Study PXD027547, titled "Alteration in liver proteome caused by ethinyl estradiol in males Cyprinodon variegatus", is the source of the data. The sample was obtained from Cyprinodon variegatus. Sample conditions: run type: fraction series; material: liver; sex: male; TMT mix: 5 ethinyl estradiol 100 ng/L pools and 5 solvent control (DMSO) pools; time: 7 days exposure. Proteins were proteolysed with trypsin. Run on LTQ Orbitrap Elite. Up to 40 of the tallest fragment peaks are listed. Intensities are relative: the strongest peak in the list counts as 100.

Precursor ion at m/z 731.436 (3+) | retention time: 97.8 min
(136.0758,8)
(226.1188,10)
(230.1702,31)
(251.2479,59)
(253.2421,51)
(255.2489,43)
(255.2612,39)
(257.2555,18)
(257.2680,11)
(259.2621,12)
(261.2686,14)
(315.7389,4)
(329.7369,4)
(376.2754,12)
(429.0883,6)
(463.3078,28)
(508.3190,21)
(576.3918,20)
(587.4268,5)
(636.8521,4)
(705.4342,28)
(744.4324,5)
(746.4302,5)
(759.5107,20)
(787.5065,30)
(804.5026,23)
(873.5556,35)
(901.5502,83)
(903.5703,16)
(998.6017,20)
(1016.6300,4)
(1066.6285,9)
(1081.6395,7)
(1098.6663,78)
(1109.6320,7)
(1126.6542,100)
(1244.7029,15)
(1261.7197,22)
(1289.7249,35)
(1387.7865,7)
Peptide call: [TMT6plex]-K[TMT6plex]AENPQYVVELSK[TMT6plex]
Posterior probability: 99%
Elemental formula: C91[13C]12H169N20[15N]3O28; Share of listed intensity explained: 65%; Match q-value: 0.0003; Protein: Alpha glucosidase 2 (A0A3Q2D1K1); Species: Cyprinodon variegatus; Measured neutral mass: 2191.286 Da; Residues whose order the peaks leave open: none
Annotated peaks:
mz,ion
376.28,y1
463.31,y2
576.39,y3
705.43,y4
804.50,y5
903.57,y6
1066.63,y7
587.43,b1
329.74,b2++
787.51,b3
901.55,b4
998.60,b5
1126.65,b6
1289.72,b7
744.43,b9++
1387.79,y10-H2O
1109.63,b6-NH3
636.85,b7-NH3++
759.51,a3
873.56,a4
1098.67,a6
226.12,int. PQ
136.08,immonium Y
230.17,tag ion